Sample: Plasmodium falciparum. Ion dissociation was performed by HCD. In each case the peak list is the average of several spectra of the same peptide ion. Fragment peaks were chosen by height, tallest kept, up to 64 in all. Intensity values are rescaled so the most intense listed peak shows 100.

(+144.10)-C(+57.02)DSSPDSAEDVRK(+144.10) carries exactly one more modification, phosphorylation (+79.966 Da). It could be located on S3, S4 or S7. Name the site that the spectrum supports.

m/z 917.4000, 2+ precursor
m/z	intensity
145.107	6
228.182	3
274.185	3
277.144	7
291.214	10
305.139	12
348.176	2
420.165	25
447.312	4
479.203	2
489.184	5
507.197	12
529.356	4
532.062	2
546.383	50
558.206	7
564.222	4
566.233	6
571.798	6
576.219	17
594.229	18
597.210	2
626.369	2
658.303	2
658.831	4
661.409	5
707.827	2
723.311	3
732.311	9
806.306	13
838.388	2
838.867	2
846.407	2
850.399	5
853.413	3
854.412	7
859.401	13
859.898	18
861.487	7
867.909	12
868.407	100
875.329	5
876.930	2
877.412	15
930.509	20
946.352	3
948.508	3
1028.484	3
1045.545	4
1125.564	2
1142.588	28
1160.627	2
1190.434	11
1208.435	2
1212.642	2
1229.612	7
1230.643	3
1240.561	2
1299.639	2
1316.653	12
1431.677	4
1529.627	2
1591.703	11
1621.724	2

The site of modification is S7; the peptide is (+144.10)-C(+57.02)DSSPDS(+79.97)AEDVRK(+144.10). When tested against b4 at 594.229, b6 at 806.306 and y7 at 1028.484, the placement at S7 holds and the placement at S4 does not. The signal assigned to b3 at 507.197, b4 at 594.229 and b6 at 806.306 is compatible with S7 and not with S3.

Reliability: 99%
Peak assignments:
m/z 868.41: precursor-H3PO4 2+
m/z 546.38: y3
m/z 1142.59: y9-H3PO4
m/z 420.17: b2
m/z 930.51: y7-H3PO4
m/z 594.23: b4
m/z 576.22: b4-H2O
m/z 806.31: b6
m/z 305.14: b1
m/z 1316.65: y11-H3PO4
m/z 507.20: b3
m/z 1190.43: b10-H3PO4
m/z 291.21: y1
m/z 1229.61: y10-H3PO4
m/z 277.14: a1
m/z 861.49: y6
m/z 571.80: y9-H3PO4 2+
m/z 566.23: a4
m/z 145.11: cleaved tag
m/z 875.33: b7-H3PO4
m/z 489.18: b3-H2O
m/z 661.41: y4
m/z 1431.68: y12-H3PO4
m/z 529.36: y3-NH3
m/z 447.31: y2
m/z 1045.55: y8-H3PO4
m/z 658.83: y11-H3PO4 2+
m/z 1028.48: y7
m/z 274.19: y1-NH3
m/z 723.31: b12-H3PO4 2+
m/z 479.20: a3
m/z 1240.56: y9